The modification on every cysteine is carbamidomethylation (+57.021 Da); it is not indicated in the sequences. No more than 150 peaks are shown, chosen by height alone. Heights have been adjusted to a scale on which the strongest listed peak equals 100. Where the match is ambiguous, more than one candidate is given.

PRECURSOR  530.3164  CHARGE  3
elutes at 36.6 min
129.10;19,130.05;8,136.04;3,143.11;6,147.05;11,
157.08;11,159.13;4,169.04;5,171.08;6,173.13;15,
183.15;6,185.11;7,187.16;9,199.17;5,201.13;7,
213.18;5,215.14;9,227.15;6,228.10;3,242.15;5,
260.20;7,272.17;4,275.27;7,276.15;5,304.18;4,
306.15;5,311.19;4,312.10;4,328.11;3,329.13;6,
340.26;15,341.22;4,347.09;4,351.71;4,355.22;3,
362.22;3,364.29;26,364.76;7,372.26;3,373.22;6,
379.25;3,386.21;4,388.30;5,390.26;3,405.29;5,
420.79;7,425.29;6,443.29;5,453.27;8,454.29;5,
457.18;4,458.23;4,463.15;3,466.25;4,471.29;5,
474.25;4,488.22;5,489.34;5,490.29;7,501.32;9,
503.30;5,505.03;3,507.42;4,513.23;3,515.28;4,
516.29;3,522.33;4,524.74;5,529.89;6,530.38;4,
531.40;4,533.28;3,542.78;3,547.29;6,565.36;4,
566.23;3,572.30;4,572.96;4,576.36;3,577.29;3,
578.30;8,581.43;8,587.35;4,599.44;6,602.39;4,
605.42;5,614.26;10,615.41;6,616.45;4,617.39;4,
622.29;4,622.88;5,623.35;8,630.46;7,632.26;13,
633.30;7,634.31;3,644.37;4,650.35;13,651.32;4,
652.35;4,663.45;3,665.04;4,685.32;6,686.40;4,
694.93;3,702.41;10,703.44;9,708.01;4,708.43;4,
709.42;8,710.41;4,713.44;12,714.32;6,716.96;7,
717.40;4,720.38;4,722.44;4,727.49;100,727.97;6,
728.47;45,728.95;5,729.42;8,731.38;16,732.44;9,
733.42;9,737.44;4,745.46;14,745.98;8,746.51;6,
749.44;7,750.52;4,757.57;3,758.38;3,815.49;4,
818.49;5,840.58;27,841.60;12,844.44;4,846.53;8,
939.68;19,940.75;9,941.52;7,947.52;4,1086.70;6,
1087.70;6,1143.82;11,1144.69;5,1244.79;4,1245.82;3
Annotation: 147.05 -> y1 +K | 275.27 -> y2 +K | 388.30 -> y3 +L | 501.32 -> y4 +L | 630.46 -> y5 +E | 727.49 -> y6 +P | 364.29 -> y6++ | 840.58 -> y7 +I | 939.68 -> y8 +V | 1086.70 -> y9 +F | 1143.82 -> y10 +G | 1244.79 -> y11 +T | 623.35 -> y11++ | 745.46 -> y14++ +GST | 157.08 -> b2 +VG | 173.13 -> b4++ +ST | 503.30 -> b6 +TG | 650.35 -> b7 +F | 749.44 -> b8 +V | 632.26 -> b7-H2O | 731.38 -> b8-H2O | 129.10 -> a2 or y1-H2O | 633.30 -> b7-H2O isotope | 651.32 -> b7 isotope | 732.44 -> b8-H2O isotope | 750.52 -> b8 isotope | 841.60 -> y7 isotope | 940.75 -> y8 isotope | 1144.69 -> y10 isotope | 1245.82 -> y11 isotope
Leading candidate: VGSTTGFVIPELLKK
Probability: 0.99
Chemical formula: C74H125N17O21; Error: +2.4 ppm; Cleavages seen: 13 of 14; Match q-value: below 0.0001; Protein: Triosephosphate isomerase (tpiA, A9A2D5); Residues: 64-78; Organism: Nitrosopumilus maritimus; Measured neutral mass: 1587.927 Da; Order not fixed by the main ion series: S3-T4

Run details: The sample originates from Nitrosopumilus maritimus SCM1. Conditions of this sample: strain: SCM1; material: whole cells; medium: trace metal clean medium with 1 mM ammonia. Protein digestion was performed with trypsin. Instrument for these spectra: Orbitrap Fusion. Expect fragment mass errors of up to 0.5 m/z.